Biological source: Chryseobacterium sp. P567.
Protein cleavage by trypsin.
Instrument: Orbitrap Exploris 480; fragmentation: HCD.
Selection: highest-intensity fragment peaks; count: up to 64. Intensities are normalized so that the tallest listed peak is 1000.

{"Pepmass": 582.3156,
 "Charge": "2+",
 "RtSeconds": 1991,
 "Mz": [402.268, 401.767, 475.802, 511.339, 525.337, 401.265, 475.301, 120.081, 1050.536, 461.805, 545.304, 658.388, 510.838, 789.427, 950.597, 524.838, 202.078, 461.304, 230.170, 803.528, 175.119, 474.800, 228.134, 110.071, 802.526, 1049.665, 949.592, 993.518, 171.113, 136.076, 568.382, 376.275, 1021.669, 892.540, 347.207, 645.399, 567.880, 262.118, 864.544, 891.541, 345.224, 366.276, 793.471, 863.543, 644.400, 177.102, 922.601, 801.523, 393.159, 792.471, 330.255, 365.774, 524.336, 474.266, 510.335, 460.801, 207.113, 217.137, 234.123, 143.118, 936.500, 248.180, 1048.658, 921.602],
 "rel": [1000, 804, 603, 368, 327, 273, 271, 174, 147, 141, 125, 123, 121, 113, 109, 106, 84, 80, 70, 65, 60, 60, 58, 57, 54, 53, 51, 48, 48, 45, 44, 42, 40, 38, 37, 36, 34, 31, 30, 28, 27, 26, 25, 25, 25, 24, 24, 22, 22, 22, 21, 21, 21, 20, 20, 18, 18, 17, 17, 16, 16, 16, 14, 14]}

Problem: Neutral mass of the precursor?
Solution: 1162.617 Da [(m/z − 1.00728) × 2].

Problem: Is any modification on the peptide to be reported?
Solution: No, none to report.

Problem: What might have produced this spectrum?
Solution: IGGFMIAEVAR, high, 99%

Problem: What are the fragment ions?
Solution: imm F at 120.081 | a2 at 143.118 | b2 at 171.113 | y1 at 175.119 | b3 at 228.134 | y3 at 345.224 | y4 at 474.266 | y5 at 545.304 | y6 at 658.388 | y7 at 789.427 | y8 at 936.500 | y9 at 993.518 | y10 at 1050.536

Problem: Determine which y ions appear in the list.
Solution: y1, y3, y4, y5, y6, y7, y8, y9 and y10.